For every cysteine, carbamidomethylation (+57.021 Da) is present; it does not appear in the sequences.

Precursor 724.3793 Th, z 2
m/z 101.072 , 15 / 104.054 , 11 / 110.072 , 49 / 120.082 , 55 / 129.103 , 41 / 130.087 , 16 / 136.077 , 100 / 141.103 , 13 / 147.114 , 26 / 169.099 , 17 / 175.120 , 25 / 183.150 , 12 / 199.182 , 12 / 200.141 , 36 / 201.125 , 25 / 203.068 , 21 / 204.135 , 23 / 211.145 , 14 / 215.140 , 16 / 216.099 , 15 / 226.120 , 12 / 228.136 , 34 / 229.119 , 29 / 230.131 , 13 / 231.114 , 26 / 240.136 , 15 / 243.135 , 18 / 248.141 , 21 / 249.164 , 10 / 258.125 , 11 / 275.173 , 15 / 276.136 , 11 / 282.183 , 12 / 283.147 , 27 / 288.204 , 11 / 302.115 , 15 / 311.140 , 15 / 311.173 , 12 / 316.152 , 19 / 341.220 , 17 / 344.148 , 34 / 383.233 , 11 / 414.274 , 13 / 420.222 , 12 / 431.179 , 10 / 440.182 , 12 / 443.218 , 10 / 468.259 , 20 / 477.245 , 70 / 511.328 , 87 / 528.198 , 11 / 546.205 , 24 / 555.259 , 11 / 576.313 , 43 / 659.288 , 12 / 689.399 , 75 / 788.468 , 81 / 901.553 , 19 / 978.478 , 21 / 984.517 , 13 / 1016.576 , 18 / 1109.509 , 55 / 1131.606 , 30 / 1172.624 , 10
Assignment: SDIDDIVLVGGSTR via the M+1 peak
Match confidence: 90%
PTMs: none; Elemental formula: C60H103N17O24; Intensity explained: 32%; Bond coverage: 10 of 13
Assignments: y1 (175.120), y4 (420.222), y5 (477.245), y6 (576.313), y7 (689.399), y8 (788.468), y9 (901.553), y10 (1016.576), y11 (1131.606), b2 (203.068), b3 (316.152), b4 (431.179), b5 (546.205), b6 (659.288), b5-H2O (528.198), internal-DID (344.148), internal-DDIV (443.218)

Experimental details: The sample comes from Candida albicans. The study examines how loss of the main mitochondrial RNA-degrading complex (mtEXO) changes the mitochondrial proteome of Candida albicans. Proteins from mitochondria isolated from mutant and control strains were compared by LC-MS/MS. Experimental condition: material: isolated mitochondria; extract: FASP trypsin digest. For digestion, trypsin was used. Instrument and fragmentation method: LTQ Orbitrap Elite, HCD.